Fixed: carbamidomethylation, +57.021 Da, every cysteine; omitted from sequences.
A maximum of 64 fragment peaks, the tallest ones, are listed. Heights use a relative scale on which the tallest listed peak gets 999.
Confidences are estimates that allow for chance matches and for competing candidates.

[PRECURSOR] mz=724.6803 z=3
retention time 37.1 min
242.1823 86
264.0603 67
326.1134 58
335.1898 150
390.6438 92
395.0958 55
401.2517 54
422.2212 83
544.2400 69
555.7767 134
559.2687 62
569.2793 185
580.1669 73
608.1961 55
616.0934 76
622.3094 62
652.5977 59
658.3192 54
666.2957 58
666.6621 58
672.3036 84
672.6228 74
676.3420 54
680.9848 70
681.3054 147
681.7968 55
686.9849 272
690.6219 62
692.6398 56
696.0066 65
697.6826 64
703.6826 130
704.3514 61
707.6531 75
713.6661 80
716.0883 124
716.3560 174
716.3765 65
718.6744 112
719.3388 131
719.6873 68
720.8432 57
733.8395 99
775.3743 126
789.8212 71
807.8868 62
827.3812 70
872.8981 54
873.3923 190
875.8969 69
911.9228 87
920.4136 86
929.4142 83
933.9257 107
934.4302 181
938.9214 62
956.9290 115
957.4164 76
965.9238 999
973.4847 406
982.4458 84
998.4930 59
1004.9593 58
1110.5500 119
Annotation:
b2	242.1823
y3	335.1898
y4	422.2212
y10++	555.7767
b12++	672.3036
y12++	676.3420
y18+++	686.9849
y6	716.3560
p-H2O+++	718.6744
y15++	872.8981
y17-CH4SO++	933.9257
b8	934.4302
y17-H2O++	956.9290
y17-NH3++	957.4164
y17++	965.9238
y9	973.4847
b9-CH4SO	998.4930
b18-NH3++	1004.9593
y10	1110.5500
Shortlist:
#1 LKGEMM(ox)DLQHGSLFFSTSK | 0.55
#2 LKGEM(ox)MDLQHGSLFFSTSK | 0.45
Localization is not certain.
Observed mass: 2171.019 Da

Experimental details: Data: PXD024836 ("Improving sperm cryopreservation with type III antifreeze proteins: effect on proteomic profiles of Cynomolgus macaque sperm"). The sample: organism: Macaca fascicularis; material: sperm. Enzymatic digestion was performed using trypsin. Instrument used: timsTOF Pro.